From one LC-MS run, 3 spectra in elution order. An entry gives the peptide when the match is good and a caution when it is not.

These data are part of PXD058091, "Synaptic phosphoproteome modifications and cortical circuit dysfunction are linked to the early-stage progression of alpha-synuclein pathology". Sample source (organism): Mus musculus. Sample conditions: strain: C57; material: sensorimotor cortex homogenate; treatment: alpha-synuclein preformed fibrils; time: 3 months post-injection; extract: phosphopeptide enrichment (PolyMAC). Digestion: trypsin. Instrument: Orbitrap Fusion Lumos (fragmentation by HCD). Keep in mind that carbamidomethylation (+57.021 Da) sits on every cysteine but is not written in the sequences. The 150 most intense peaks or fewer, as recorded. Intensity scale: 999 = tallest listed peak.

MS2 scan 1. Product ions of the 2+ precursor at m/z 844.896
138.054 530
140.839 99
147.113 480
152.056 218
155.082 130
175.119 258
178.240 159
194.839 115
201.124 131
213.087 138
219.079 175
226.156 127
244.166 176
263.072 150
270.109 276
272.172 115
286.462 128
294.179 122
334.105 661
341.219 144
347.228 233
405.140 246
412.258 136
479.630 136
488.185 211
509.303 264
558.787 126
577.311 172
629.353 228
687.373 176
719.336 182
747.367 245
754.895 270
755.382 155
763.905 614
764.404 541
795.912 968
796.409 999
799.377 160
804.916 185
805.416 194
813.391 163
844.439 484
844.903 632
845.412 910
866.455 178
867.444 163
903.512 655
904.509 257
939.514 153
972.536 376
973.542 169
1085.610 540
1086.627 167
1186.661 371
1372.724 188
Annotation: b3 334.105; y8 903.512; y10-H3PO4 1085.610; y1 147.113; y9-H3PO4 972.536; y11-H3PO4 1186.661; b3-CH4SO 270.109; y8 13C 904.509; b4 405.140; y3 347.228; y12-H3PO4^2+ 629.353; y13-H3PO4 1372.724; b2 219.079; y9-H3PO4 13C 973.542; TV internal 201.124; b2-CH4SO 155.082
Call: AM(ox)DATLS(ph)PTKTETVK
Confidence in the match: very high
Modifications: oxidation on M2 and phosphorylation on S7
Molecular formula: C67H118N17O29PS

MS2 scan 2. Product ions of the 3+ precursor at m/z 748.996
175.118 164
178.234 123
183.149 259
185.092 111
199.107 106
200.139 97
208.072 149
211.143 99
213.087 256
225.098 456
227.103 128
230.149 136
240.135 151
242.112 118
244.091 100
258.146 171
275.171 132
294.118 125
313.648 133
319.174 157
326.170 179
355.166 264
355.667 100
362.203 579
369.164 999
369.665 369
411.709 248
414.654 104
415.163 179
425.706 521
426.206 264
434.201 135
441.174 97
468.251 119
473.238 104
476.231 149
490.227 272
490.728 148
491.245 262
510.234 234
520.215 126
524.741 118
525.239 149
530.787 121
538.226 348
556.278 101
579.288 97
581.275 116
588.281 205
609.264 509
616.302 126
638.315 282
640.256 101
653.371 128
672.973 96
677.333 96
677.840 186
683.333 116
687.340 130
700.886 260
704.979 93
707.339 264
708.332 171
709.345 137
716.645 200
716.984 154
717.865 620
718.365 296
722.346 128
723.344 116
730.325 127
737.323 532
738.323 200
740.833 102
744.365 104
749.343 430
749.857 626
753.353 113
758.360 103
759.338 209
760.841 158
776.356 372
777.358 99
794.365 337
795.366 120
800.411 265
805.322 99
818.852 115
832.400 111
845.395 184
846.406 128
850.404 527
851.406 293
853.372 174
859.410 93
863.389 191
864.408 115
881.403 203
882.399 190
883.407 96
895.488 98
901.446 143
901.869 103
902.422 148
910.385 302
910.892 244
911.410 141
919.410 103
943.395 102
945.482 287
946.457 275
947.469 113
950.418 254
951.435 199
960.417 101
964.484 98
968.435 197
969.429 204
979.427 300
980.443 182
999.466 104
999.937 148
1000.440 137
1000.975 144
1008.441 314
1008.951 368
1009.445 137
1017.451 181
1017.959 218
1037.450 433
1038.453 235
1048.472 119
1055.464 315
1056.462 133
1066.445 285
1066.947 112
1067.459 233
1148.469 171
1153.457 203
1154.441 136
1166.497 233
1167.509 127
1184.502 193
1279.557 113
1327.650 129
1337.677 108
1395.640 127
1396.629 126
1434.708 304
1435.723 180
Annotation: y3 362.203; b8 850.404; b8^2+ 425.706; PDSTHA internal 609.264; PDSTH internal 538.226; y7-H3PO4 794.365; y10-H3PO4 1055.464; b8 13C 851.406; b9-H2O 945.482; y19^2+ 1066.445; y5 638.315; b9-NH3 946.457; y6-H3PO4 707.339; b8^2+ 13C 426.206; y4 491.245; a2 183.149; y19-H3PO4^2+ 13C 1017.959; y8-H3PO4 881.403; y9-H3PO4 968.435; y11-H3PO4 1184.502; y8-H3PO4 13C 882.399; y19-H3PO4^2+ 1017.451; b3 326.170; y2-NH3 258.146; y17-H3PO4^2+ 911.410; y10-H3PO4 13C 1056.462; y2 275.171; b7 722.346; y7-H3PO4 13C 795.366; b11-H2O^2+ 581.275; b7 13C 723.344; b9-NH3 13C 947.469; y19^2+ 13C 1066.947; b8-H2O 832.400; y4-H2O 473.238; b2 211.143; DSTH internal 441.174; y8-H3PO4 13C2 883.407
Call: IPDSTHAQLESSSSS(ph)FESQK
Confidence in the match: low
Other possibilities: IPDSTHAQLESSSS(ph)SFESQK, very low; IPDSTHAQLESSS(ph)SSFESQK, very low
These differ only in where the modification sits.

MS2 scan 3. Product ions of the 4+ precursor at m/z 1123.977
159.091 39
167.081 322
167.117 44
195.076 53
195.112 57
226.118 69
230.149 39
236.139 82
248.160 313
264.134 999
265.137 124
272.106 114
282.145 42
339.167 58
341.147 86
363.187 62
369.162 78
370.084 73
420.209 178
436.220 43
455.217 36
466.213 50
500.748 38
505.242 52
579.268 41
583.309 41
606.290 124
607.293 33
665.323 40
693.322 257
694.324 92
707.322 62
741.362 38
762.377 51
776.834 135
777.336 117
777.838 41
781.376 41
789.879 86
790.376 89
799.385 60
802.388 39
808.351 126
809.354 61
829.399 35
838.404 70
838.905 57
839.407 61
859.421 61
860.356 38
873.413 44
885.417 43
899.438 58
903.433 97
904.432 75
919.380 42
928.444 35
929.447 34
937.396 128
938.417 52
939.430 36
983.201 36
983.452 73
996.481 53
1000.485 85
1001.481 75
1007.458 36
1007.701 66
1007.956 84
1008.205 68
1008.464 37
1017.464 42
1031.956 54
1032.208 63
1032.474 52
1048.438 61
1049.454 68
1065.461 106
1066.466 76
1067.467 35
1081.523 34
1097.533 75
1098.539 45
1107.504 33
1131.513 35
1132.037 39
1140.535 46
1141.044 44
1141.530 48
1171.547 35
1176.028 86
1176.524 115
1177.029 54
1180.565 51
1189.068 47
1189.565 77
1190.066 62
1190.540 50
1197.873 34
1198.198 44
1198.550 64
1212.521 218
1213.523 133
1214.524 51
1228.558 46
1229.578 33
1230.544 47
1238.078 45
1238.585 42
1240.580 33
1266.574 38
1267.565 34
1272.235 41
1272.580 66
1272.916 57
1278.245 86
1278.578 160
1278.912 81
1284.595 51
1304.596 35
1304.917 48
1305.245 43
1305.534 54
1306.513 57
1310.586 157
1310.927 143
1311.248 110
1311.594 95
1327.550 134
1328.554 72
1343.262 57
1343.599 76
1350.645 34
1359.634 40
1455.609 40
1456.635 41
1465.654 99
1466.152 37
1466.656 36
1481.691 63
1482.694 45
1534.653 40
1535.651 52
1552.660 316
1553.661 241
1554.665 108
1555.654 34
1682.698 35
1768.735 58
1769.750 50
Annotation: PPS-H2O internal 264.134; y13 1552.660; y2 248.160; y6 693.322; y13 13C 1553.661; y10 1212.521; y4 420.209; y35^3+ 1310.586; y35^3+ 13C 1310.927; y13^2+ 776.834; y11 1327.550; y10 13C 1213.523; y8 937.396; y7 808.351; y5 606.290; PPS-H2O internal 13C 265.137; y13^2+ 13C 777.336; y20^2+ 13C 1176.524; b3-H3PO4 272.106; y13 13C2 1554.665; y9 1065.461; y6 13C 694.324; PQD internal 341.147; y20^2+ 1176.028; b4-H3PO4 369.162; y9 13C 1066.466; b3 370.084; y11 13C 1328.554; y3 363.187; b8-H3PO4 707.322; y7 13C 809.354; y15 1768.735; PPSG internal 339.167; y20^2+ 13C2 1177.029; y13-H2O 13C 1535.651; y10 13C2 1214.524; y15 13C 1769.750; b5-H3PO4 466.213; PPPSG internal 436.220; y8-H2O 919.380; PPS internal 282.145; y13^2+ 13C2 777.838; PVEEK internal 583.309; y13-H2O 1534.653; y12 1455.609; Imm-W 159.091; y2-H2O 230.149; PVEE internal 455.217; y9 13C2 1067.467; y5 13C 607.293
Call: MAS(ph)PPPSGPPSAAHTPFHQS(ph)PVEEKSEPQDFQEDSWGDTK
Confidence in the match: low
Other possibilities: MAS(ph)PPPSGPPSAAHT(ph)PFHQSPVEEKSEPQDFQEDSWGDTK, very low; MAS(ph)PPPSGPPS(ph)AAHTPFHQSPVEEKSEPQDFQEDSWGDTK, very low
These differ only in where the modification sits.